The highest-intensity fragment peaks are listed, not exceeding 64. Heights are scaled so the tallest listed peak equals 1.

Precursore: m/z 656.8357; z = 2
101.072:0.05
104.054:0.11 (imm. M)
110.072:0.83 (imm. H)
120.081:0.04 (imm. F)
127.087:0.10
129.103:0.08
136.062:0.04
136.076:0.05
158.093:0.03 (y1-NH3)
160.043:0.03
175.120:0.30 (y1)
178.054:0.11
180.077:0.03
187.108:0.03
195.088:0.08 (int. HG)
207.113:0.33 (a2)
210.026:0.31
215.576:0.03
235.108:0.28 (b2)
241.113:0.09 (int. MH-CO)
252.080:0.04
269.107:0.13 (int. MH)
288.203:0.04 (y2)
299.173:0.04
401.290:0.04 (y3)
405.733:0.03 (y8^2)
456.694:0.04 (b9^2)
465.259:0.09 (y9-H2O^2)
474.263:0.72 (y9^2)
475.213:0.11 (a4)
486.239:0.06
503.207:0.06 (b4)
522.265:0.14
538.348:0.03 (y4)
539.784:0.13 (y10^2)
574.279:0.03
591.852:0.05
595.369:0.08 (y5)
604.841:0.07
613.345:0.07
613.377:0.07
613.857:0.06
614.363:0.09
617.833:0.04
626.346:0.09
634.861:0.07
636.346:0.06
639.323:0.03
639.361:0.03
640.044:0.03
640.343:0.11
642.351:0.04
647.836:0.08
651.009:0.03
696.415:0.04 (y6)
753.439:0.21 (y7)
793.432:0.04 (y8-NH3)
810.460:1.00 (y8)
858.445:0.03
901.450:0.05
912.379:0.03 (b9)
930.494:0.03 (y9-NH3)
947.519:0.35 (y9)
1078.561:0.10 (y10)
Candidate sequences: {"SFMHGGTGHLIR": 0.99}
PTMs: none | Elemental formula: C57H89N19O15S | Intensity explained: 70% | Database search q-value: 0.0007 | Protein: Periplasmic heavy metal sensor (NITINOP_2655, A0A0S4KYV7) | Location: 47-58 | Organism: Candidatus Nitrospira

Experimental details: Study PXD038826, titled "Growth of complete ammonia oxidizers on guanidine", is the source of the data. The analysed material came from Candidatus Nitrospira inopinata. Enzyme: trypsin. Mass spectrometer Q Exactive HF, fragmentation HCD.